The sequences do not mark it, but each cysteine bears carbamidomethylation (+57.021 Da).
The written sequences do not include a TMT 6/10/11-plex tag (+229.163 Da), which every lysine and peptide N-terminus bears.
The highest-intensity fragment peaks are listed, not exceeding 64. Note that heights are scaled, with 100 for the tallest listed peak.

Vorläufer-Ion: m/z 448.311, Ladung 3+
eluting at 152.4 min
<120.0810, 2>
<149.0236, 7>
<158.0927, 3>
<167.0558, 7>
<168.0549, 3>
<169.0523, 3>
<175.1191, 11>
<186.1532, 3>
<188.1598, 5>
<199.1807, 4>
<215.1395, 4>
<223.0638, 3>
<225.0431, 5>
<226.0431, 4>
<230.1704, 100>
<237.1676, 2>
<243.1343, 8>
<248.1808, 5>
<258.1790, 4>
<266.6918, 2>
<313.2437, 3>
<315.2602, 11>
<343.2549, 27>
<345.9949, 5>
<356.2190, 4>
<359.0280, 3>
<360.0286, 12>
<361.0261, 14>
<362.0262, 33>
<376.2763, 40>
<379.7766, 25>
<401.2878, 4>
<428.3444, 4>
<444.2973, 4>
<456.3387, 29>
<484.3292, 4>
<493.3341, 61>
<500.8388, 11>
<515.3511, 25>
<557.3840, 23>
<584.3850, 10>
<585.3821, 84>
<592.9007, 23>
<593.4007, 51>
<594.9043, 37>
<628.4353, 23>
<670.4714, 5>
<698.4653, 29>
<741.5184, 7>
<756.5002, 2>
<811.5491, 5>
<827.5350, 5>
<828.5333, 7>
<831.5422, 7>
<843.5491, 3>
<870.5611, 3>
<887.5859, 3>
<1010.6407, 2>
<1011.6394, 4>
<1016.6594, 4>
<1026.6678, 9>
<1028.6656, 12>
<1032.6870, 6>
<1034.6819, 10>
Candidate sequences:
1) LLEILRK - low
2) ILELLRK - very low
3) LIELIRK - very low
4) LLELIRK - very low
Neutral mass: 1341.911 Da
Fragment assignments for the leading candidate: 376.2763 = y1, 266.6918 = y2²⁺, 379.7766 = y4²⁺, 887.5859 = y5, 444.2973 = y5²⁺, 500.8388 = y6²⁺, 343.2549 = b1, 456.3387 = b2, 585.3821 = b3, 698.4653 = b4, 811.5491 = b5, 484.3292 = b6²⁺, 515.3511 = y2-NH3, 258.1790 = y2-NH3²⁺, 628.4353 = y3-NH3, 741.5184 = y4-NH3, 870.5611 = y5-NH3, 315.2602 = a1, 428.3444 = a2, 557.3840 = a3, 670.4714 = a4, 215.1395 = int(LE-CO), 243.1343 = int(LE), 356.2190 = int(LEI), 230.1704 = whole tag

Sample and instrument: The sample was obtained from Homo sapiens. Sample details: material: lung tissue; clinical group: never-smoker lung adenocarcinoma without EGFR or ALK alteration; extract: tryptic peptides, high-pH reversed-phase fraction, global proteome; fraction: 11. Digestion of the proteins employed trypsin. Spectra were recorded on Q Exactive using HCD fragmentation.